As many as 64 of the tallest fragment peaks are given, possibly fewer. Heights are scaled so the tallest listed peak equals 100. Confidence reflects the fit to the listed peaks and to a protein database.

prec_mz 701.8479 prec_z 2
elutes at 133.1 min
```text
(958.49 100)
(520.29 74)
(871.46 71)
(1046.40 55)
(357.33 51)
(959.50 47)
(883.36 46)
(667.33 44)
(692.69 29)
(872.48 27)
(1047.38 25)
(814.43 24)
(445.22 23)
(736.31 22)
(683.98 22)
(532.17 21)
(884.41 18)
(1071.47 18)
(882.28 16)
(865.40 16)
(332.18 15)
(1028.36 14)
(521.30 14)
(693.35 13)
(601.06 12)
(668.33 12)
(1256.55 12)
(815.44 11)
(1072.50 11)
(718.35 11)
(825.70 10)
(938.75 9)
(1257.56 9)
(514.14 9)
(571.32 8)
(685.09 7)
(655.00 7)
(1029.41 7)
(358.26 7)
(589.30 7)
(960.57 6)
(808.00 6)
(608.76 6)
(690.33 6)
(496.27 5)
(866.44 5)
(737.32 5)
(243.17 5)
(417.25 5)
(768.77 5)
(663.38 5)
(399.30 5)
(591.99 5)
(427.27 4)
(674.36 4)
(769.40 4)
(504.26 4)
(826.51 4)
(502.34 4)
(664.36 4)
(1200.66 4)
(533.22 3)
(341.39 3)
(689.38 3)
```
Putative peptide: SDELSGFFYPLK (0.99)
Mods: none; Mass error: -0.3 ppm; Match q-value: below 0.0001; Protein: Novel STAND NTPase 3 domain-containing protein (CGI_10026128, K1QTJ2); Position in protein: 425-436; Neutral mass: 1401.681 Da; Order not fixed by the main ion series: S1-D2, P10-L11
Peak labels: 243.17 [y2-NH3], 332.18 [b3], 357.33 [y3], 358.26 [y3 isotope], 417.25 [a4], 427.27 [b4-H2O], 445.22 [b4], 502.34 [y4-H2O], 504.26 [a5], 514.14 [b5-H2O], 520.29 [y4], 521.30 [y4 isotope], 532.17 [b5], 533.22 [b5 isotope], 571.32 [b6-H2O], 589.30 [b6], 601.06 [y10++], 667.33 [y5], 668.33 [y5 isotope], 692.69 [p-H2O++], 718.35 [b7-H2O], 736.31 [b7], 737.32 [b7 isotope], 814.43 [y6], 815.44 [y6 isotope], 865.40 [b8-H2O], 866.44 [b8-H2O isotope], 871.46 [y7], 872.48 [y7 isotope], 883.36 [b8], 884.41 [b8 isotope], 958.49 [y8], 959.50 [y8 isotope], 1028.36 [b9-H2O], 1046.40 [b9], 1047.38 [b9 isotope], 1071.47 [y9], 1072.50 [y9 isotope], 1200.66 [y10], 1256.55 [b11], 1257.56 [b11 isotope]

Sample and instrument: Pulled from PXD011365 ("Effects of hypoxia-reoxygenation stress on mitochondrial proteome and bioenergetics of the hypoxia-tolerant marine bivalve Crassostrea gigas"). This sample is of Magallana gigas origin. Conditions of this sample: material: gill mitochondria; extract: phosphoprotein-enriched mitochondrial proteins. The sample was digested using trypsin. Frag. method: CID. Low-resolution MS/MS; allow 0.5 m/z on fragment masses.